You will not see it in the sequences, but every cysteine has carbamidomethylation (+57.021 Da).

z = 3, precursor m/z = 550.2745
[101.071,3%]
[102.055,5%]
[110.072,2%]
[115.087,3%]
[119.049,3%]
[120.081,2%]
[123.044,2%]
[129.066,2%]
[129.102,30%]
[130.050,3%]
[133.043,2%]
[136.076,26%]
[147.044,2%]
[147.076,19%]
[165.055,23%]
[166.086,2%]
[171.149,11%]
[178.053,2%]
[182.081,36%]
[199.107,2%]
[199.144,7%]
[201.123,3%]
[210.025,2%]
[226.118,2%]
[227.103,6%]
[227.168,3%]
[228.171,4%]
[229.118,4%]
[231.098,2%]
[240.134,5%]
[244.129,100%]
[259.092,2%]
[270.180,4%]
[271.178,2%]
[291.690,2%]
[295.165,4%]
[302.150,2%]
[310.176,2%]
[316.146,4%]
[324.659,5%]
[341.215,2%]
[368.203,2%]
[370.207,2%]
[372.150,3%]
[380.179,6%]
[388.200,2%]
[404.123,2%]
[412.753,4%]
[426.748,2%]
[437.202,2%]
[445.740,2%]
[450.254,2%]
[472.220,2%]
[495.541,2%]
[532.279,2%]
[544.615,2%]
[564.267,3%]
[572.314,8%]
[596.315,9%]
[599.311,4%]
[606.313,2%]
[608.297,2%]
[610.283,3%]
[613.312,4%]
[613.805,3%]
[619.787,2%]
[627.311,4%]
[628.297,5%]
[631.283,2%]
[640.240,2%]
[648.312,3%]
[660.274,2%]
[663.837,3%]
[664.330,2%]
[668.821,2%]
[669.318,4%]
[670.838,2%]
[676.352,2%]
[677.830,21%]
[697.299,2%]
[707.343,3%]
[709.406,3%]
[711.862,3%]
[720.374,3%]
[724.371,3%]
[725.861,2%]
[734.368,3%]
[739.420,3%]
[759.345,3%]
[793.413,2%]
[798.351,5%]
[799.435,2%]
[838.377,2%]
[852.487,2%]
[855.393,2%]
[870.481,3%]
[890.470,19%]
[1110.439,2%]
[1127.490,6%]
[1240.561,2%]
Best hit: VKCNEQPNRVEIY, confident
Modifications: only the fixed ones | Chemical formula: C70H113N21O23S | Precursor error: -1.3 ppm | Share of listed intensity explained: 32% | Bonds covered: 8 of 12 | Neutral mass: 1647.802 Da
Assigned peaks:
y1 182.081
y2 295.165
y6 793.413
y7 890.470
y7++ 445.740
b2 228.171
b3 388.200
b5 631.283
b5++ 316.146
b6 759.345
b6++ 380.179
b10++ 613.312
b11++ 677.830
b12++ 734.368
b11-H2O++ 668.821
b11-NH3++ 669.318
b12-NH3++ 725.861
int. PNR 368.203
int. NEQ 372.150
int. CNE 404.123
int. PNRVE 596.315
imm Q 101.071
imm E 102.055
imm C(cam) 133.043
imm Y 136.076

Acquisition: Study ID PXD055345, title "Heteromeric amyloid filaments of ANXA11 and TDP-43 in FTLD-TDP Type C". In terms of species, the sample is from Homo sapiens. Sample conditions: material: prefrontal cortex, sarkosyl-insoluble filament extract; clinical group: FTLD-TDP type C; extract: sarkosyl-insoluble, chymotrypsin digest; fraction: 1. The proteins had been digested by chymotrypsin. MS instrument: Q Exactive Plus | fragmentation: HCD.